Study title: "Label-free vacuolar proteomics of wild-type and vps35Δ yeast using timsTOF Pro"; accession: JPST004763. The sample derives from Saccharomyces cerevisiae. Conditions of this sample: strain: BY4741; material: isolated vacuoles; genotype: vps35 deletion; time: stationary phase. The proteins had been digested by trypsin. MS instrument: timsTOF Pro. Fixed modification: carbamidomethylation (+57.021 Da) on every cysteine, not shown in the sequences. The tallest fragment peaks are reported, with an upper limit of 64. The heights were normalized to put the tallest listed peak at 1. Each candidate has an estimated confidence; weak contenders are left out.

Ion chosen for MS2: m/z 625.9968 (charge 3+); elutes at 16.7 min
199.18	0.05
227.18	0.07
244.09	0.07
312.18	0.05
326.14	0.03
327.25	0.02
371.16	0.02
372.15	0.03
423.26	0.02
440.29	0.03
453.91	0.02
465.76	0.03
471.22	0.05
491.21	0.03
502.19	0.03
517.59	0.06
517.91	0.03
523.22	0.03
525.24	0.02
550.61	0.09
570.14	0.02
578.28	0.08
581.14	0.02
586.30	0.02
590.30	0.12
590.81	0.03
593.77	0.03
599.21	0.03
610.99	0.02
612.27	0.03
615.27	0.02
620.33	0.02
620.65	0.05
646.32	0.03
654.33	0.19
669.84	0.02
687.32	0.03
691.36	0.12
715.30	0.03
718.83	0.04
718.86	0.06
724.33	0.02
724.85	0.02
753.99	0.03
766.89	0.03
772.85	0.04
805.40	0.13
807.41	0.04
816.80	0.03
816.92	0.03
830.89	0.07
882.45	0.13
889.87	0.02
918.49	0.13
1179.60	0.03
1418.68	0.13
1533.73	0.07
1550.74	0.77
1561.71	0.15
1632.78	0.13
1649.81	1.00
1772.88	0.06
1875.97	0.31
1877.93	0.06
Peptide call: LIVNEQNFLNIEHHR
Estimated confidence: 0.99
Molecular formula: C83H130N26O24
Precursor error: -3.5 ppm
Matched intensity: 72%
Fragment assignments: a2 = 199.18; b2 = 227.18; internal NE = 244.09; y2 = 312.18; b4-NH3 = 423.26; b4 = 440.29; internal VNEQ = 471.22; y12(3+) = 517.59; y13(3+) = 550.61; y4 = 578.28; y9(2+) = 590.30; parent-NH3(3+) = 620.33; y10(2+) = 654.33; y5 = 691.36; y11(2+) = 718.86; y6 = 805.40; y7 = 918.49; y9 = 1179.60; y11-H2O = 1418.68; y12-NH3 = 1533.73; y12 = 1550.74; y13-NH3 = 1632.78; y13 = 1649.81; parent = 1875.97